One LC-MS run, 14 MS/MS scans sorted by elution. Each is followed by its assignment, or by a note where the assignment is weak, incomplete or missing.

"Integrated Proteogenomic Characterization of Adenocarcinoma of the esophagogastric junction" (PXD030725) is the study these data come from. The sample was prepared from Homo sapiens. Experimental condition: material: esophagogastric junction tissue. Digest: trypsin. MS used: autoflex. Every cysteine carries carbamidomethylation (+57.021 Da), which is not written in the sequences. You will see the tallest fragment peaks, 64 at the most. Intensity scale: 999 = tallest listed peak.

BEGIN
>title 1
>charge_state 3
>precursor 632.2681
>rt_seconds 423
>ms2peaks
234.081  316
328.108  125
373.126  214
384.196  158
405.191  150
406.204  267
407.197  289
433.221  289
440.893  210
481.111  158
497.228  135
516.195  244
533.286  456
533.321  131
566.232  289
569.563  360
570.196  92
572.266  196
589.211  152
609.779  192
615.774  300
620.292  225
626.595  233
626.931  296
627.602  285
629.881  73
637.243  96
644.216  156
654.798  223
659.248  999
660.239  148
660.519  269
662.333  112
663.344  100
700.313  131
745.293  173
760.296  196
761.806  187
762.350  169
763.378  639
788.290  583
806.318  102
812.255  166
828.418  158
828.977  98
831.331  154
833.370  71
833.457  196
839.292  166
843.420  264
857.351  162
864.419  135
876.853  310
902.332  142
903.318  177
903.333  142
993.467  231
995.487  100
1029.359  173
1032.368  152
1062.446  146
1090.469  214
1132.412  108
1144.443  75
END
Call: M[Oxidation]QNDT[Dehydrated]AENETTEKEEK 45%; M[Oxidation]QND[Dehydrated]TAENETTEKEEK 35%; M[Oxidation]QNDTAE[Dehydrated]NETTEKEEK 5%
Peak labels for the leading candidate: 405.191 -> y3, 497.228 -> y8++, 533.286 -> y4, 570.196 -> b5-H2O, 609.779 -> y10-H2O++, 626.595 -> prec-NH3+++, 626.931 -> prec-NH3+++ iso1, 659.248 -> b6, 662.333 -> y5, 763.378 -> y6, 788.290 -> b7, 864.419 -> y7, 902.332 -> b8, 903.333 -> b8 iso1, 993.467 -> y8, 1090.469 -> y9-NH3, 1132.412 -> b10

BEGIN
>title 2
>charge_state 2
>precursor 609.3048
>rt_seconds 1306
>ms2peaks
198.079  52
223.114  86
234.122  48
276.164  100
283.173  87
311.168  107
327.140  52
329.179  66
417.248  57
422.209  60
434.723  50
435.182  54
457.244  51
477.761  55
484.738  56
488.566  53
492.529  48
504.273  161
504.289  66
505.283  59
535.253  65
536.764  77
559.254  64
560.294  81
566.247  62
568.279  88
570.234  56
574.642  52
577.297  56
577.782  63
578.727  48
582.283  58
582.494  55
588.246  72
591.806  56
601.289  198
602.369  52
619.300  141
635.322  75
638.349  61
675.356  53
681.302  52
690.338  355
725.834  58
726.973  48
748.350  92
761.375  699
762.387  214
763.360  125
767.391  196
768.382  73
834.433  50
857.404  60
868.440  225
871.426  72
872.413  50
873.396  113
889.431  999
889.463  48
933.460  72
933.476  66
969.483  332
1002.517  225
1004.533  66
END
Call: NTIQAADIDTR 99%
Peak labels: 276.164 -> y2, 311.168 -> b3-H2O, 329.179 -> b3, 504.273 -> y4, 582.283 -> b6-NH3, 601.289 -> y5-H2O, 619.300 -> y5, 690.338 -> y6, 761.375 -> y7, 871.426 -> y8-H2O, 872.413 -> y8-NH3, 889.431 -> y8, 1002.517 -> y9

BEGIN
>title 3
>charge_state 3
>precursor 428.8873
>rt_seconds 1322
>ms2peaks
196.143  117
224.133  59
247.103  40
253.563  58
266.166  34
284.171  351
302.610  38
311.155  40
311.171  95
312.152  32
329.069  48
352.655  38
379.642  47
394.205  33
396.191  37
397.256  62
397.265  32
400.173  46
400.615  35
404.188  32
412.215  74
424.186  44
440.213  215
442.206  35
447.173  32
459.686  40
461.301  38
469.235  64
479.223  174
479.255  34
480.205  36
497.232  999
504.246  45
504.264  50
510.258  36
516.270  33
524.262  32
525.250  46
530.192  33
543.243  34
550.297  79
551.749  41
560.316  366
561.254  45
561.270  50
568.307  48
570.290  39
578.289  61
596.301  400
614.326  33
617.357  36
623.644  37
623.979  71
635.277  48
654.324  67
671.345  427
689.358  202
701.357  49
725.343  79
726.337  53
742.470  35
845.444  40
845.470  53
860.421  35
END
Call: QISE[Dehydrated]GVEYIHK 70%; QIS[Dehydrated]EGVEYIHK 20%
Peak labels for the leading candidate: 284.171 -> y2, 311.171 -> b3-H2O, 312.152 -> b3-NH3, 397.256 -> y3, 412.215 -> a4, 440.213 -> b4, 469.235 -> a5, 479.223 -> b5-H2O, 480.205 -> b5-NH3, 497.232 -> b5, 560.316 -> y4, 561.270 -> b10-NH3++, 568.307 -> a6, 570.290 -> y10-NH3++, 578.289 -> b6-H2O, 596.301 -> b6, 671.345 -> y5-H2O, 689.358 -> y5, 725.343 -> b7, 845.444 -> y7

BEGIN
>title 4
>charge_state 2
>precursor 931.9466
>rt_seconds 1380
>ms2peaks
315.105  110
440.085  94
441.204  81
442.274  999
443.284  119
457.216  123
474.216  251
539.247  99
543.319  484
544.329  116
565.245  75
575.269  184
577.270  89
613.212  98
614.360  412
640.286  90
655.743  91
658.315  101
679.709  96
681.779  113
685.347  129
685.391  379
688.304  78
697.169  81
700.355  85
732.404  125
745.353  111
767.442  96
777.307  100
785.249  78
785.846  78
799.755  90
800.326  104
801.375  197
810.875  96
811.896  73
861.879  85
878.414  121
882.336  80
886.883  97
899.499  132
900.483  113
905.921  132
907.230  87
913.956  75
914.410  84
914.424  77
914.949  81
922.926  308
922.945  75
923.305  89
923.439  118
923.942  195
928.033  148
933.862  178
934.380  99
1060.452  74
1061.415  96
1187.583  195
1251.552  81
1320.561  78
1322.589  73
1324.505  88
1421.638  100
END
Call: ATATETTCQDVAATPVAR 90%
Peak labels: 442.274 -> y4, 474.216 -> b5, 543.319 -> y5, 575.269 -> b6, 614.360 -> y6, 658.315 -> b7-H2O, 685.391 -> y7, 767.442 -> y8-NH3, 801.375 -> y15-H2O++, 899.499 -> y9, 922.945 -> prec-H2O++, 923.439 -> prec-NH3++, 923.942 -> prec-NH3++ iso1, 1061.415 -> b10-H2O, 1187.583 -> y11, 1320.561 -> b13, 1421.638 -> b14

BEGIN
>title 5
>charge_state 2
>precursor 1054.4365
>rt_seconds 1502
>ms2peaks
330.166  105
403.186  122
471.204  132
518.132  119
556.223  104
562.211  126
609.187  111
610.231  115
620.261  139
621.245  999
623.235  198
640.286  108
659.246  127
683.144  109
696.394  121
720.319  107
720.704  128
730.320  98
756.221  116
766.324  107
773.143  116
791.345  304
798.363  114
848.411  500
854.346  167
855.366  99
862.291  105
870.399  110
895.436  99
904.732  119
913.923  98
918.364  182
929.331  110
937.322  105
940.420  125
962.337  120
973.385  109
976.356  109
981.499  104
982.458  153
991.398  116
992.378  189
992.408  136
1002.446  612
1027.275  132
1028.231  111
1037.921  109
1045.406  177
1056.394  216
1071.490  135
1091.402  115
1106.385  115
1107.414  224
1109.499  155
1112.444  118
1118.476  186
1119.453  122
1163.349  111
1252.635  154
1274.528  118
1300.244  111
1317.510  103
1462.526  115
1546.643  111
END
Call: LCQCSDNIDPNAVGNCN[Deamidated]R 45%; LCQCSDNIDPNAVGN[Deamidated]CNR 35%; something else 20%
Peak labels for the leading candidate: 562.211 -> b4, 621.245 -> y5, 720.319 -> y6, 730.320 -> y13++, 791.345 -> y7, 973.385 -> b8-H2O, 991.398 -> b8, 992.408 -> b8 iso1, 1002.446 -> y9, 1317.510 -> b11, 1546.643 -> y14

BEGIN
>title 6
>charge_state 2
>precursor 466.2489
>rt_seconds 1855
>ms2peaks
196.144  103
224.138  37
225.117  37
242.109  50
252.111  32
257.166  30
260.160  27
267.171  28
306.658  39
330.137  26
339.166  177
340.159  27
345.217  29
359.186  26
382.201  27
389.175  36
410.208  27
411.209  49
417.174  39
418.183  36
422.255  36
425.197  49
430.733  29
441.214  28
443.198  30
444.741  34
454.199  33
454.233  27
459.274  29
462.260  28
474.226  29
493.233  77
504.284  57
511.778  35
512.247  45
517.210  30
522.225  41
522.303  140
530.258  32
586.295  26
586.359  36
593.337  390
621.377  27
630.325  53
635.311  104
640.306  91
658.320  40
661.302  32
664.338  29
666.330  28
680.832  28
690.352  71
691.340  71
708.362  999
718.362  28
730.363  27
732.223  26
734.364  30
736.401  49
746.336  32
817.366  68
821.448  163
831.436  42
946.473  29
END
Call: unknown

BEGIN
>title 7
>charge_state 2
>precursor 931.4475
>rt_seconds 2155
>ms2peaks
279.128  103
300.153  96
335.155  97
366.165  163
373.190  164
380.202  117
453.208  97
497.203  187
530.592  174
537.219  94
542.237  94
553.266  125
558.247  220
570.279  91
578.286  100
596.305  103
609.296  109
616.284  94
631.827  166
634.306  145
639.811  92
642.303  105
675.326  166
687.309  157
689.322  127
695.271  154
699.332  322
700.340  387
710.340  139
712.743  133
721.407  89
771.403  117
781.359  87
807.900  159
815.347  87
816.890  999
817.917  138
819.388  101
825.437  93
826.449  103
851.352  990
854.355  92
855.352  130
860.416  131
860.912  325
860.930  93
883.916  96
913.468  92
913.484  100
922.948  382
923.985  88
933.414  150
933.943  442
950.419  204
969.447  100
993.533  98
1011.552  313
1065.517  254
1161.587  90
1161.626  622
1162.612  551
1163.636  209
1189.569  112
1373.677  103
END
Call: AASPSGSQLLVGCEDGSVK 80%; something else 20%
Peak labels: 453.208 -> b6-H2O, 558.247 -> b7, 616.284 -> y6-H2O, 634.306 -> y6, 807.900 -> y16-H2O++, 816.890 -> y16++, 851.352 -> y8, 860.416 -> y17++, 922.948 -> prec-NH3++, 933.414 -> y9-NH3, 950.419 -> y9, 993.533 -> b11-H2O, 1011.552 -> b11, 1373.677 -> y13-H2O

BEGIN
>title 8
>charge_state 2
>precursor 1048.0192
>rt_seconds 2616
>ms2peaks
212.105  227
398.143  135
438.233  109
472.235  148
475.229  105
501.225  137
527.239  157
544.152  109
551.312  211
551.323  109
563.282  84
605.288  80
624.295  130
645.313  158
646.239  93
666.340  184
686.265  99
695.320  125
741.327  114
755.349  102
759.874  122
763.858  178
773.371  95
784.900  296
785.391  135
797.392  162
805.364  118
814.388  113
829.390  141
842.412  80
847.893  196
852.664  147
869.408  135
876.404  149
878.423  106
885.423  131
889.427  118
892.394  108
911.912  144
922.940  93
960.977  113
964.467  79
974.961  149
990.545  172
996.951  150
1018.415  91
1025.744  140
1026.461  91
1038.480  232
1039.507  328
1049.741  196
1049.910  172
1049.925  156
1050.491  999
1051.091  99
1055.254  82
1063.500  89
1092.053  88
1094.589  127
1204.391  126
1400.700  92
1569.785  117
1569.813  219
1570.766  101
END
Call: [Delta:H(2)C(2)]-LGQSDPAPLQHQMDIYQK 85%; something else 15%
Peak labels: 438.233 -> y3, 527.239 -> b5, 551.323 -> y4, 624.295 -> b6, 666.340 -> y5, 763.858 -> b14-H2O++, 784.900 -> y13++, 797.392 -> y6, 829.390 -> b15++, 842.412 -> y14++, 974.961 -> b17++, 1039.507 -> prec-NH3++, 1400.700 -> y11

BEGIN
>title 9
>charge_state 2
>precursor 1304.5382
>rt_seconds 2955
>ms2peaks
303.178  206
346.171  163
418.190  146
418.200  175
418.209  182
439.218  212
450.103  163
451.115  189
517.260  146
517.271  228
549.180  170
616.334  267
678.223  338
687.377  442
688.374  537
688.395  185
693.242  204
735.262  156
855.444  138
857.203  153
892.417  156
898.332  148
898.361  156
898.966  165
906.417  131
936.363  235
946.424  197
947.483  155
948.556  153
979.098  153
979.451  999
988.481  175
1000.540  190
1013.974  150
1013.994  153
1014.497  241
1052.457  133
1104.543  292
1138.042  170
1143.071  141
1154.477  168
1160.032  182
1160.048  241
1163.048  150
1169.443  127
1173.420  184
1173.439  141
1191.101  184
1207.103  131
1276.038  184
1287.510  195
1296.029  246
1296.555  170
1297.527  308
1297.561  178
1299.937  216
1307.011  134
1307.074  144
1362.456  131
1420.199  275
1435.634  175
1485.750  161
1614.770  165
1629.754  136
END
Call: CECVEGYQFSDEGTCVAVVDQR 90%
Peak labels: 303.178 -> y2, 418.209 -> y3, 450.103 -> b3, 517.271 -> y4, 549.180 -> b4, 616.334 -> y5, 678.223 -> b5, 687.377 -> y6, 1104.543 -> y10, 1173.439 -> b9, 1296.029 -> prec-NH3++, 1435.634 -> y13

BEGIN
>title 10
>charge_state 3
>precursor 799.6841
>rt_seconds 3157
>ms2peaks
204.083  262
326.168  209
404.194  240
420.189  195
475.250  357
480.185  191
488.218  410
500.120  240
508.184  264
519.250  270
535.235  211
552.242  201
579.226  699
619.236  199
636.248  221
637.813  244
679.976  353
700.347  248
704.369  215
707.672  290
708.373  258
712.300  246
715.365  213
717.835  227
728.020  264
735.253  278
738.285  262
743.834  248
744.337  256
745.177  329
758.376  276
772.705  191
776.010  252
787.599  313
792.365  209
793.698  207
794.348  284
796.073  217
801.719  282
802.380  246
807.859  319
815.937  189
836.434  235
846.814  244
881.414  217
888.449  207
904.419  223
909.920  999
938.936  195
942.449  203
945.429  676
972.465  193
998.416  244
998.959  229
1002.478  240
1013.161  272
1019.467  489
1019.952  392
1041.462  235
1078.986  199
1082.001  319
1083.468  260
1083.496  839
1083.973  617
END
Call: ACEFAGFQCQIQFGPHN[Deamidated]EQK 20%; ACEFAGFQCQIQFGPHNEQ[Deamidated]K 10%; something else 70%
Peak labels for the leading candidate: 204.083 -> a2, 404.194 -> internal-AGFQ, 508.184 -> b4, 519.250 -> y4, 579.226 -> b5, 636.248 -> b6, 743.834 -> y12++, 744.337 -> y12++ iso1, 776.010 -> y19+++, 792.365 -> y7-H2O, 807.859 -> y13++, 881.414 -> y14++, 909.920 -> y15++, 945.429 -> y16++, 1083.496 -> y18++

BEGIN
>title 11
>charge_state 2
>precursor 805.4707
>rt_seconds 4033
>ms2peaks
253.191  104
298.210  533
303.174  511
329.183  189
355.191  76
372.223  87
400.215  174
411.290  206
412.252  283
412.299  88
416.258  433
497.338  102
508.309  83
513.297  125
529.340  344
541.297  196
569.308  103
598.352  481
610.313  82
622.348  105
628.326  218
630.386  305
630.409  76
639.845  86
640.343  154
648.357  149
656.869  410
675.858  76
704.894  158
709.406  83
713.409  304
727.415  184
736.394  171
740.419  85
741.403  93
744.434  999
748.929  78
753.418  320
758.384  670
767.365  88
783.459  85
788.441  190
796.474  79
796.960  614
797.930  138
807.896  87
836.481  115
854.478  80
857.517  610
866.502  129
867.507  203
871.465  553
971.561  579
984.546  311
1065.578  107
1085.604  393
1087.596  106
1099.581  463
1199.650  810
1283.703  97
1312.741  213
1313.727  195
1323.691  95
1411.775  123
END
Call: IAILNNNLNTLIQR 99%
Peak labels: 298.210 -> b3, 303.174 -> y2, 329.183 -> internal-LNT, 411.290 -> b4, 412.252 -> internal-AILN, 416.258 -> y3, 508.309 -> b5-NH3, 529.340 -> y4, 622.348 -> b6-NH3, 630.386 -> y5, 648.357 -> y11-NH3++, 656.869 -> y11++, 704.894 -> y12-NH3++, 713.409 -> y12++, 727.415 -> y6-NH3, 736.394 -> b7-NH3, 740.419 -> y13-NH3++, 744.434 -> y6, 748.929 -> y13++, 753.418 -> b7, 796.474 -> prec-H2O++, 796.960 -> prec-NH3++, 857.517 -> y7, 866.502 -> b8, 971.561 -> y8, 1085.604 -> y9, 1199.650 -> y10, 1312.741 -> y11

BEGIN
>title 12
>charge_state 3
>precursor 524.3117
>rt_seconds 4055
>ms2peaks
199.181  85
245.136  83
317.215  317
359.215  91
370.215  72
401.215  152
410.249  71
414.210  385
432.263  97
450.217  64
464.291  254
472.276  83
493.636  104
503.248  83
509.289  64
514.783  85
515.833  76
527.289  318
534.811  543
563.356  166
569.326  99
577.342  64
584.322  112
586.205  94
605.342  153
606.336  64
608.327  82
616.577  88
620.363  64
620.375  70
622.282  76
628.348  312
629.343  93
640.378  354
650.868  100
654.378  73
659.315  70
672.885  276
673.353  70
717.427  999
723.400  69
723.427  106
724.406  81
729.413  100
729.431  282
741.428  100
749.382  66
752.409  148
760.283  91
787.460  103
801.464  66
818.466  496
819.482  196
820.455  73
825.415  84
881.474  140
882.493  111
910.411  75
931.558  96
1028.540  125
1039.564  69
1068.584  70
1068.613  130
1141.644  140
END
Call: IILYHLTPGVFIGK 99%
Peak labels: 199.181 -> a2, 317.215 -> y3, 359.215 -> y7++, 401.215 -> internal-PGVF, 414.210 -> internal-LYH, 464.291 -> y4, 534.811 -> y10++, 563.356 -> y5, 620.375 -> y6, 640.378 -> b5, 672.885 -> y12++, 717.427 -> y7, 729.431 -> y13++, 818.466 -> y8, 931.558 -> y9, 1068.613 -> y10

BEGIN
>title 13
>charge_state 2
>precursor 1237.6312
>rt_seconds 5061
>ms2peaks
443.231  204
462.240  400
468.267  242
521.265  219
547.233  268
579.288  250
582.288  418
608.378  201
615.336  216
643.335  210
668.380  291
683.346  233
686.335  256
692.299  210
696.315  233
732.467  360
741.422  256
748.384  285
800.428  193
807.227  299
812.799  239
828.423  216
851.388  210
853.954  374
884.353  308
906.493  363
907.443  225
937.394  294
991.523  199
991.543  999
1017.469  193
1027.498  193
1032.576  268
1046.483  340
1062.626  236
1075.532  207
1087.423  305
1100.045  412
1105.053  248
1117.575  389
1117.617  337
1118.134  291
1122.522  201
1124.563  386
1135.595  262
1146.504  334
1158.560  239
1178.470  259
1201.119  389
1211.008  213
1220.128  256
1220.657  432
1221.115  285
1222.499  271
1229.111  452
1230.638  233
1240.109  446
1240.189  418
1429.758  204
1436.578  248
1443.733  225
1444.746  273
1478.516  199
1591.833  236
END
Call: unidentified

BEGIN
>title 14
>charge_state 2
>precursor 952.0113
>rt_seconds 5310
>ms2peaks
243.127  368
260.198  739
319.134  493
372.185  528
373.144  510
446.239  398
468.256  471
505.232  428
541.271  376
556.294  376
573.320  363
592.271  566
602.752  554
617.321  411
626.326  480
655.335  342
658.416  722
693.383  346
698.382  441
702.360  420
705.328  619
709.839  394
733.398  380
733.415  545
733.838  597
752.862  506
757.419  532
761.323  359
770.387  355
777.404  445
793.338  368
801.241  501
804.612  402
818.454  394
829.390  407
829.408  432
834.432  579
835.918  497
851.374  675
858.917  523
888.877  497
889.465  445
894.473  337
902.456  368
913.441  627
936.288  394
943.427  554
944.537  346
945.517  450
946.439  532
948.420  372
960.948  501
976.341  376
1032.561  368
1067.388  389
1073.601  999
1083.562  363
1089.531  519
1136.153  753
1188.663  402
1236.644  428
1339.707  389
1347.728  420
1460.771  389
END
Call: PDPEPVPPVGSKRQVGSR with an M+1 precursor 15%; VVDELCLVELTEEILK with an M+1 precursor 10%; something else 75%
Peak labels for the leading candidate: 829.408 -> b8, 894.473 -> y17-NH3++, 1073.601 -> y10, 1339.707 -> b13-NH3